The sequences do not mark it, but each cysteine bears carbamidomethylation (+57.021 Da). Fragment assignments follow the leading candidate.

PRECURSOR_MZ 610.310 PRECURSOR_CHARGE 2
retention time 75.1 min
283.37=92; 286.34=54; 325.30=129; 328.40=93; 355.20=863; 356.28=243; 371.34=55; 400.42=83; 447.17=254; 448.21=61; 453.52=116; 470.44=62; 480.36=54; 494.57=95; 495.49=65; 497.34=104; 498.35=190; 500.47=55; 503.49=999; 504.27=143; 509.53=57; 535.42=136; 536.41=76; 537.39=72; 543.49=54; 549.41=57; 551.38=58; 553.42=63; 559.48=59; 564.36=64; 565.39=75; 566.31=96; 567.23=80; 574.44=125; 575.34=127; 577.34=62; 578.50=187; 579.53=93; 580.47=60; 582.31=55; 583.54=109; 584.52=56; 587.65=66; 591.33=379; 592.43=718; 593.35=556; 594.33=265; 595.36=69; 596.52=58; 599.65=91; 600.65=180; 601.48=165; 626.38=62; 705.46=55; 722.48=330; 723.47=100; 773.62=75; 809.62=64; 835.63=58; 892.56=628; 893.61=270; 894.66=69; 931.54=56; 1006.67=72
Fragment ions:
447.17 y4
722.48 y6 +QM(+15.99)
835.63 y7 +L
892.56 y8 +G
503.49 y9(2+) +I
328.40 b3 +N(+0.98)VI
498.35 b5 +GL
626.38 b6 +Q
773.62 b7 +M(+15.99)
931.54 b9 +GT
577.34 y5-NH3
480.36 b5-H2O
448.21 y4 M+1
723.47 y6 M+1
893.61 y8 M+1
Sequence: N(+0.98)VIGLQM(+15.99)GTNR
Probability: 0.95
Modifications: deamidation on N1 and oxidation on M7
Elemental formula: C49H86N16O18S
Monoisotopic mass: 1218.6027 Da
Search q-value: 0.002
Source protein: Transgelin-2 (TAGLN2, P37802)
Protein's organism: Homo sapiens

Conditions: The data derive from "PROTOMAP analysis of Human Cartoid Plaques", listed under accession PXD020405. organism=Homo sapiens. Conditions of this sample: material: carotid atherosclerotic plaque tissue; clinical group: carotid atherosclerosis; method: SDS-PAGE in-gel tryptic digest, label-free LC-MS/MS; fraction: gel band 20. Protease for the digest: trypsin. These are CID spectra. Low-resolution MS/MS; allow 0.5 m/z on fragment masses.